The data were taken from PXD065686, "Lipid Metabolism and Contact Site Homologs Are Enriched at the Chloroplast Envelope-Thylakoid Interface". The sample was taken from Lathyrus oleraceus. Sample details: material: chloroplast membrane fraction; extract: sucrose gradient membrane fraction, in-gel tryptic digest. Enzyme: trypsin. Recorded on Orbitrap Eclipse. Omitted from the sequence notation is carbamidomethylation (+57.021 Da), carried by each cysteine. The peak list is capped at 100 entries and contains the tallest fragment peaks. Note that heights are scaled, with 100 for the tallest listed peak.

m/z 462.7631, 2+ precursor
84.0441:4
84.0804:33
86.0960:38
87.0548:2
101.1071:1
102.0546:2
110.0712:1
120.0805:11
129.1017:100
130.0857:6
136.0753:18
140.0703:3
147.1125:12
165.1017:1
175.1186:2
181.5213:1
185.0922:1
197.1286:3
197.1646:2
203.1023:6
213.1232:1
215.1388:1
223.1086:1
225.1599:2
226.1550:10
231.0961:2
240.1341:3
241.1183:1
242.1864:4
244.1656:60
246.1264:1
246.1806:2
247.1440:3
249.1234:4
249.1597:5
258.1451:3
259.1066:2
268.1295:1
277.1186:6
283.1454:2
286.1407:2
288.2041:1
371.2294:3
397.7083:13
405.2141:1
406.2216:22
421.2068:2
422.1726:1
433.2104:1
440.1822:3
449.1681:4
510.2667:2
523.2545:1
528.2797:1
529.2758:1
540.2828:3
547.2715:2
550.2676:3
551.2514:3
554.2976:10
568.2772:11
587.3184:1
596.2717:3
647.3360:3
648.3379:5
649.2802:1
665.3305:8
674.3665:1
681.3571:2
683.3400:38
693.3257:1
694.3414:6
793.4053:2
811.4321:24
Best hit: IKEFYPK
Estimated confidence: probable
Other contenders: none
Precursor mass error: -0.0 ppm; Explained intensity: 83%; Bond coverage: 5 of 6; Protein match: AB hydrolase-1 domain-containing protein (KIW84_042865, A0A9D5AN98); Residues: 330-336; Species: Pisum sativum; Order taken from the database: F4-Y5
Assigned peaks:
- immonium E-H2O, 84.0441
- immonium K-NH3, 84.0804
- immonium L/I, 86.0960
- immonium K, 101.1071
- immonium E, 102.0546
- immonium F, 120.0805
- y1-H2O, 129.1017
- y1-NH3, 130.0857
- immonium Y, 136.0753
- y1, 147.1125
- b2-NH3, 225.1599
- y2-H2O, 226.1550
- KE-H2O internal, 240.1341
- b2, 242.1864
- y2, 244.1656
- EF-CO internal, 249.1234
- KE internal, 258.1451
- EF-H2O internal, 259.1066
- EF internal, 277.1186
- b3, 371.2294
- y6-NH3 2+, 397.7083
- KEF internal, 405.2141
- y6 2+, 406.2216
- EFY-H2O internal, 422.1726
- EFY internal, 440.1822
- y4, 554.2976
- KEFY internal, 568.2772
- y5-H2O, 665.3305
- b5, 681.3571
- y5, 683.3400
- y6, 811.4321